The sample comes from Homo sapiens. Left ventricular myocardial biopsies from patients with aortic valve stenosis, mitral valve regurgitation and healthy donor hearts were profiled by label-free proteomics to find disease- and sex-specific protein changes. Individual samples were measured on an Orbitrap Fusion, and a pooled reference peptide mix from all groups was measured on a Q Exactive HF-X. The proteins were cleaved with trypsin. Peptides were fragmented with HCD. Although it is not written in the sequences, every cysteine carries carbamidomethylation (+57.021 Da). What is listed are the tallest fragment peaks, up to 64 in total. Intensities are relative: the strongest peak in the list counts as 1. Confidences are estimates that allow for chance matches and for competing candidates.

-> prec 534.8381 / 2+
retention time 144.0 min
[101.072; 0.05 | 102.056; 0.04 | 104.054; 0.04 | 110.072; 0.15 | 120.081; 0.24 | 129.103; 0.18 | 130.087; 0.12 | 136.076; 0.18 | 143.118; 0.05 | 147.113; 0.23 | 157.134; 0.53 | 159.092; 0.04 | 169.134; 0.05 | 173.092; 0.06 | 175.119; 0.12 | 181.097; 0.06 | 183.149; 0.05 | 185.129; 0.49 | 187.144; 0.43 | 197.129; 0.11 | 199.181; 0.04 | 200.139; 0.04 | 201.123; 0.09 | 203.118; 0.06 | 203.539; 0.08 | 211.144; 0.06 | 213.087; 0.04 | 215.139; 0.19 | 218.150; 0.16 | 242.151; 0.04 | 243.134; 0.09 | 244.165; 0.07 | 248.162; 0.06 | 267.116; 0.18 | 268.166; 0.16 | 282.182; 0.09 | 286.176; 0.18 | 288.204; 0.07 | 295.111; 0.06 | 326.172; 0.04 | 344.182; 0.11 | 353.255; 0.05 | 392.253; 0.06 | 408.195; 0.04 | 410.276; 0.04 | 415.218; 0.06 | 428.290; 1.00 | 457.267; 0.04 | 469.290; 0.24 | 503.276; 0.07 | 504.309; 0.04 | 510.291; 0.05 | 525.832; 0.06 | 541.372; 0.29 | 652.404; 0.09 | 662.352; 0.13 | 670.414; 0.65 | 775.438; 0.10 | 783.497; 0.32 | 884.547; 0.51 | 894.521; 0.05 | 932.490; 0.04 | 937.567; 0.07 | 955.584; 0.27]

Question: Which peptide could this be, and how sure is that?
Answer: {"IATLEIPLAK": "very strong"}

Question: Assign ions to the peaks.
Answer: 147.113 [y1]; 218.150 [y2]; 428.290 [y4]; 541.372 [y5]; 670.414 [y6]; 783.497 [y7]; 392.253 [y7++]; 884.547 [y8]; 955.584 [y9]; 185.129 [b2]; 286.176 [b3]; 129.103 [y1-H2O]; 130.087 [y1-NH3]; 200.139 [y2-H2O]; 201.123 [y2-NH3]; 410.276 [y4-H2O]; 652.404 [y6-H2O]; 937.567 [y9-H2O]; 469.290 [y9-H2O++]; 268.166 [b3-H2O]; 510.291 [b5-H2O]; 157.134 [a2]; 525.832 [parent-H2O++]; 173.092 [AT internal]; 183.149 [IP-CO internal]; 187.144 [TL-CO internal]; 197.129 [TL-H2O internal]; 211.144 [IP internal]; 215.139 [TL internal]; 243.134 [LE internal]; 282.182 [PLA internal]; 326.172 [TLE-H2O internal]; 344.182 [TLE internal]; 415.218 [ATLE internal]; 457.267 [TLEI internal]; 102.056 [immonium E]

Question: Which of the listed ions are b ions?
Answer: b2 and b3.

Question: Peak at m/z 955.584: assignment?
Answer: m/z 955.584 = y9; the last 9 residues (ATLEIPLAK), charge 1+.